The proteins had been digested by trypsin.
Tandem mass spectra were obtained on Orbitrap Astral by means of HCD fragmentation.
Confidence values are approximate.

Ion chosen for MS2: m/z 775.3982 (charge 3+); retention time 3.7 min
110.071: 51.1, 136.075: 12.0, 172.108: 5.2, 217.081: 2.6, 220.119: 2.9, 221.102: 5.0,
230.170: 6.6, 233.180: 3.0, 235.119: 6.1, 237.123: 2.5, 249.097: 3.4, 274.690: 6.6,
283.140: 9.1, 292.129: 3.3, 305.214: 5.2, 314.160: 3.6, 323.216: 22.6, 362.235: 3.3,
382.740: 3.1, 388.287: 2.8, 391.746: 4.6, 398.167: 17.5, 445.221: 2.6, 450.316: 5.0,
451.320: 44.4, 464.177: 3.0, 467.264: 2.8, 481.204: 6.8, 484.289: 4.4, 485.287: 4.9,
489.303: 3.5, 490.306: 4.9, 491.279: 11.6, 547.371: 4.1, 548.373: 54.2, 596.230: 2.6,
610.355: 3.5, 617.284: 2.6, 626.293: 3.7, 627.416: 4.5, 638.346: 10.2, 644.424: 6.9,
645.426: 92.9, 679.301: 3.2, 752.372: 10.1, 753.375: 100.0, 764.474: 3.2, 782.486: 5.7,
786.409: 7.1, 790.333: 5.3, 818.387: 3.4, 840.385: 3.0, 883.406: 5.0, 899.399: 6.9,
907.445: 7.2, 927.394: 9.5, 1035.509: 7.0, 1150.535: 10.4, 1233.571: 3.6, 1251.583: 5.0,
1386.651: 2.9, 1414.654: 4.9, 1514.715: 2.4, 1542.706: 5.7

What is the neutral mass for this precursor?
By the relation M = (m/z − 1.00728) × 3, M is 2323.173 Da.

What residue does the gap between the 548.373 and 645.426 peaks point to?
They sit 97.053 apart, and that matches proline (P) (residue mass 97.053).

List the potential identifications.
(+304.21)-GEFDPGQDTYQHPPK(+304.21)
Confidence in the match: firm

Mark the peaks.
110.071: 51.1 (imm H), 136.075: 12.0 (imm Y), 172.108: 5.2 (unknown), 217.081: 2.6 (int(DT)), 220.119: 2.9 (unknown), 221.102: 5.0 (unknown),
230.170: 6.6 (unknown), 233.180: 3.0 (unknown), 235.119: 6.1 (int(HP)), 237.123: 2.5 (unknown), 249.097: 3.4 (unknown), 274.690: 6.6 (y2++),
283.140: 9.1 (int(PGQ)), 292.129: 3.3 (int(YQ)), 305.214: 5.2 (cleaved tag), 314.160: 3.6 (unknown), 323.216: 22.6 (y3++), 362.235: 3.3 (b1),
382.740: 3.1 (unknown), 388.287: 2.8 (unknown), 391.746: 4.6 (y4++), 398.167: 17.5 (int(DPGQ)), 445.221: 2.6 (unknown), 450.316: 5.0 (unknown),
451.320: 44.4 (y1), 464.177: 3.0 (unknown), 467.264: 2.8 (unknown), 481.204: 6.8 (unknown), 484.289: 4.4 (unknown), 485.287: 4.9 (unknown),
489.303: 3.5 (unknown), 490.306: 4.9 (unknown), 491.279: 11.6 (b2), 547.371: 4.1 (unknown), 548.373: 54.2 (y2), 596.230: 2.6 (unknown),
610.355: 3.5 (a3), 617.284: 2.6 (unknown), 626.293: 3.7 (unknown), 627.416: 4.5 (y3-H2O), 638.346: 10.2 (b3), 644.424: 6.9 (unknown),
645.426: 92.9 (y3), 679.301: 3.2 (unknown), 752.372: 10.1 (unknown), 753.375: 100.0 (b4), 764.474: 3.2 (y4-H2O), 782.486: 5.7 (y4),
786.409: 7.1 (y11++), 790.333: 5.3 (unknown), 818.387: 3.4 (unknown), 840.385: 3.0 (b12++), 883.406: 5.0 (unknown), 899.399: 6.9 (unknown),
907.445: 7.2 (b6), 927.394: 9.5 (unknown), 1035.509: 7.0 (b7), 1150.535: 10.4 (b8), 1233.571: 3.6 (b9-H2O), 1251.583: 5.0 (b9),
1386.651: 2.9 (a10), 1414.654: 4.9 (b10), 1514.715: 2.4 (a11), 1542.706: 5.7 (b11)

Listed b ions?
b1, b2, b3, b4, b6, b7, b8, b9, b10, b11 and b12.

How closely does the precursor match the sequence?
theoretical_mz=775.3983; error=-0.1 ppm.

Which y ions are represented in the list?
y1, y2, y3, y4 and y11.

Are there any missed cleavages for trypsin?
The peptide contains none.